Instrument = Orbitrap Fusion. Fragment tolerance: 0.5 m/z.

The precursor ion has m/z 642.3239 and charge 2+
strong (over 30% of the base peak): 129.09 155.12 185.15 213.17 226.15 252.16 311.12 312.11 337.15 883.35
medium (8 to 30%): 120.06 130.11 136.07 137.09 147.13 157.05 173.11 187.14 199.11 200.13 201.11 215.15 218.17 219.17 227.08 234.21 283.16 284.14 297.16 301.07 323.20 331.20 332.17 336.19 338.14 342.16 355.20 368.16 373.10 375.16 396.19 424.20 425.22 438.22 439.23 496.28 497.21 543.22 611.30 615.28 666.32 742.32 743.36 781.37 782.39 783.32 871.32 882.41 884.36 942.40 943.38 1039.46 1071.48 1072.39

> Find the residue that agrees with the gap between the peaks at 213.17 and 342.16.
Spacing 128.99 -> glutamate (E), residue mass 129.04.

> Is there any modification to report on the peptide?
Yes, record a heavy SILAC label on K13.

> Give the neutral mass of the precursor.
M = (m/z − 1.00728) × 2 = 1282.633 Da.

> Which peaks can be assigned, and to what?
y1 +K[Label:13C(6)15N(2)] = 155.12; y2 +A = 226.15; y3 +A = 297.16; y4 +A = 368.16; y5 +A = 439.23; y6 +G = 496.28; y7 +D = 611.30; y8 +M = 742.32; y9 +E = 871.32; y10 +A = 942.40; y11 +E = 1071.48; b2 +LV = 213.17; b3 +E = 342.16; y1-H2O = 137.09; a2 = 185.15; y6 iso1 = 497.21; y8 iso1 = 743.36; y10 iso1 = 943.38; y11 iso1 = 1072.39

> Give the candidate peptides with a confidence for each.
- LVEAEMDGAAAAK[Label:13C(6)15N(2)] (99%)

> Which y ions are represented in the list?
y1, y2, y3, y4, y5, y6, y7, y8, y9, y10 and y11.

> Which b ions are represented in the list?
b2 and b3.

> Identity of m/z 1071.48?
The signal at m/z 1071.48 corresponds to y11, namely the last 11 residues (EAEMDGAAAAK), charge 1+.